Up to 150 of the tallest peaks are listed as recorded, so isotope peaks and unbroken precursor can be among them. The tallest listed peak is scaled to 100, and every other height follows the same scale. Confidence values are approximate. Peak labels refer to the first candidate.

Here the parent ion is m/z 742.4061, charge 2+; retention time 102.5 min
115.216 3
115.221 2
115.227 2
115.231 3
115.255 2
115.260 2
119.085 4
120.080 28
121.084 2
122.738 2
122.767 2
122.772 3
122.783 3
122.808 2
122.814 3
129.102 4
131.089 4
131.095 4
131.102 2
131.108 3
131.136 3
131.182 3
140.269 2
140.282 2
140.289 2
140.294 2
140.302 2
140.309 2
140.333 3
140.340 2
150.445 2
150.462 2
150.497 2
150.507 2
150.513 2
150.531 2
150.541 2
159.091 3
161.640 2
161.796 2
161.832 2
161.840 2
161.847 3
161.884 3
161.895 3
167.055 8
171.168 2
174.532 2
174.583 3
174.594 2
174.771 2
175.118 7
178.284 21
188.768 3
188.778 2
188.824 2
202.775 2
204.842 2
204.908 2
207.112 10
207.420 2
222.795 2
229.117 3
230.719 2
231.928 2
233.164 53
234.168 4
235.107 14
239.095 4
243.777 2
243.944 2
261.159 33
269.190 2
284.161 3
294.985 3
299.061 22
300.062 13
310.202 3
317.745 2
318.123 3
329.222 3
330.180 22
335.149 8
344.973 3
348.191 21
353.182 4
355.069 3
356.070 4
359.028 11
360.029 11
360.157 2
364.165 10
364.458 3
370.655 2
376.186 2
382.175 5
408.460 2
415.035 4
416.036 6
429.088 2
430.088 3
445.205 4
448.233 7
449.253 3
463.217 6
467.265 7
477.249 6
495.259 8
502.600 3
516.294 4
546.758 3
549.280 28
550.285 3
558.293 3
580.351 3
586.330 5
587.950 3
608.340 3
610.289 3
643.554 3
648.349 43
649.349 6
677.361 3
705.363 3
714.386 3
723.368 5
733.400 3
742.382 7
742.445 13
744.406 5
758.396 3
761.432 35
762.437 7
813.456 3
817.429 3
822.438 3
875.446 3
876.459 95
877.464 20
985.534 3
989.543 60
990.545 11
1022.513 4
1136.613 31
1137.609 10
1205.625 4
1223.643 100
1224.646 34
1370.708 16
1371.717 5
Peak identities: 175.118 y1 +R; 335.149 y2 +C[Carbamidomethyl]; 448.233 y3 +L; 549.280 y4 +T; 648.349 y5 +V; 761.432 y6 +I; 876.459 y7 +D; 989.543 y8 +L; 1136.613 y9 +F; 1223.643 y10 +S; 1370.708 y11 +F; 261.159 b2 +IF; 348.191 b3 +S; 495.259 b4 +F; 608.340 b5 +L; 723.368 b6 +D; 318.123 y2-NH3; 744.406 y6-NH3; 1205.625 y10-H2O; 330.180 b3-H2O; 477.249 b4-H2O; 705.363 b6-H2O; 233.164 a2; 467.265 a4; 580.351 a5; 733.400 precursor-H2O++; 207.112 internal FS-CO; 229.117 internal LD; 235.107 internal FS; 364.165 internal FSF-H2O; 376.186 internal FLD; 382.175 internal FSF; 463.217 internal SFLD; 120.080 Imm-F; 121.084 Imm-F M+1; 234.168 a2 M+1; 550.285 y4 M+1; 649.349 y5 M+1; 762.437 y6 M+1; 877.464 y7 M+1; 990.545 y8 M+1; 1137.609 y9 M+1; 1224.646 y10 M+1; 1371.717 y11 M+1
Best match: IFSFLDIVTLC[Carbamidomethyl]R (secure, 99%)
Formula: C69H110N16O18S; Precursor mass error: +4.8 ppm; Intensity explained: 68%; Bonds covered: 11 of 11; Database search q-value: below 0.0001; From protein: F-box/LRR-repeat protein 2 (FBXL2, Q9UKC9); Species: Homo sapiens; Observed mass: 1482.798 Da

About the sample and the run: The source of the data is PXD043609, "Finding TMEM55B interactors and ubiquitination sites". The sample was sourced from Homo sapiens. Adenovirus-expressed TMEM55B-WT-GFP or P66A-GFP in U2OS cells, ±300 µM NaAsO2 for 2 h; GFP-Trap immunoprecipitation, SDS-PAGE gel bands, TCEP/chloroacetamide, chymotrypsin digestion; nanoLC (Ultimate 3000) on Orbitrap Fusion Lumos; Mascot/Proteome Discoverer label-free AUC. Recorded for this sample: strain: U2OS; material: cells; genotype: overexpression of TMEM55B-GFP; extract: GFP immunoprecipitation, gel bands. The instrument in this experiment was Orbitrap Fusion Lumos; ions were fragmented by HCD.